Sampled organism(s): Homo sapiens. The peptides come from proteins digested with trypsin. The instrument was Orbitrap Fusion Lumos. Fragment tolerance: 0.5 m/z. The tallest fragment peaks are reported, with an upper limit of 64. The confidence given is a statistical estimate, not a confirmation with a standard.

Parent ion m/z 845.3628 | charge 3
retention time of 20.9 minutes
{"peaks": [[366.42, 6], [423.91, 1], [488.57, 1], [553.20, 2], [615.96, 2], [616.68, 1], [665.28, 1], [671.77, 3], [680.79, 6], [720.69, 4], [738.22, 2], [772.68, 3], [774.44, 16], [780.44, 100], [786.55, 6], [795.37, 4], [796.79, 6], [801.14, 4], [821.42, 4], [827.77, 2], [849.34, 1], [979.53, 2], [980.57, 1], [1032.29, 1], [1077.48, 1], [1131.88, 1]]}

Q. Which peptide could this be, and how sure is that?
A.
* [TMT6plex]-IYSSDS[Phospho]DEGS[Phospho]EEDK[TMT6plex]AQR (confidence 0.90)

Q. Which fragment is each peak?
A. y4++ (366.42), y9-H3PO4++ (615.96), b11++ (780.44), b5 (795.37), y12-H3PO4++ (821.42), b7-H3PO4 (979.53), b7-H3PO4 iso1 (980.57), b7 (1077.48)